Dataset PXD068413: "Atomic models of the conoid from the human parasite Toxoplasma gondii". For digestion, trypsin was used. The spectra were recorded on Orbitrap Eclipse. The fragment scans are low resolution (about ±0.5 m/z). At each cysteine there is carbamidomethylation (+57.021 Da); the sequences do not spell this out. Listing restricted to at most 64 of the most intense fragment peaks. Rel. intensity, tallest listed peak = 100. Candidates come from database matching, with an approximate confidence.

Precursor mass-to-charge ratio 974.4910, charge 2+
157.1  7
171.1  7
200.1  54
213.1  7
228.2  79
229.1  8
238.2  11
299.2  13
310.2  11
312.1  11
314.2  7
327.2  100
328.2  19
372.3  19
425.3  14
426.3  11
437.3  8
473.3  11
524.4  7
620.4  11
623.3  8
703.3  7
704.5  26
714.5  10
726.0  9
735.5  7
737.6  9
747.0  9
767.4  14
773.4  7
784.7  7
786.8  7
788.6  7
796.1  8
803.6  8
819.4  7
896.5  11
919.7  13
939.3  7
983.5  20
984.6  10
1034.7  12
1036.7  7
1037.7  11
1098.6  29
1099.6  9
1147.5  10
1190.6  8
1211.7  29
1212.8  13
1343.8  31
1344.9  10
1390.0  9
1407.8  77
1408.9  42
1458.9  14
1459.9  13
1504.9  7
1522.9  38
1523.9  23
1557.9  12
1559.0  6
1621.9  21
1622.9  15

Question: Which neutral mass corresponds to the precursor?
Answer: 1946.967 Da, calculated as (m/z − 1.00728) × 2.

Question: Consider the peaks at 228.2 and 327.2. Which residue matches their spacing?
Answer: The step is 99.0; valine (V) has residue mass 99.1 and matches it.

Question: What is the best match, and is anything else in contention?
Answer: NLVVDPVLDSEFM[Oxidation]TPQK
Certainty: 0.99

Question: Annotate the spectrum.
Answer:
200.1 → a2
228.2 → b2
299.2 → a3
310.2 → b3-NH3
327.2 → b3
372.3 → y3
473.3 → y4
524.4 → b5-NH3
620.4 → y5 or b6-H2O
704.5 → y12²⁺
737.6 → b7
767.4 → y6
896.5 → y7
983.5 → y8
984.6 → y8 isotope
1034.7 → b10-H2O
1098.6 → y9
1099.6 → y9 isotope
1211.7 → y10
1212.8 → y10 isotope
1407.8 → y12
1408.9 → y12 isotope
1458.9 → b13-NH3
1459.9 → b13-NH3 isotope
1504.9 → y13-H2O
1522.9 → y13
1523.9 → y13 isotope
1621.9 → y14
1622.9 → y14 isotope

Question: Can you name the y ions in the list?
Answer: y3, y4, y6, y7, y8, y9, y10, y12, y13 and y14.

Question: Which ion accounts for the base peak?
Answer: At m/z 327.2 the ion is b3, which denotes the first 3 residues (NLV), charge 1+.

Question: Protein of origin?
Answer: Dense granule protein GRA12 (TGME49_275860, S8GJ92), residues 72 to 88.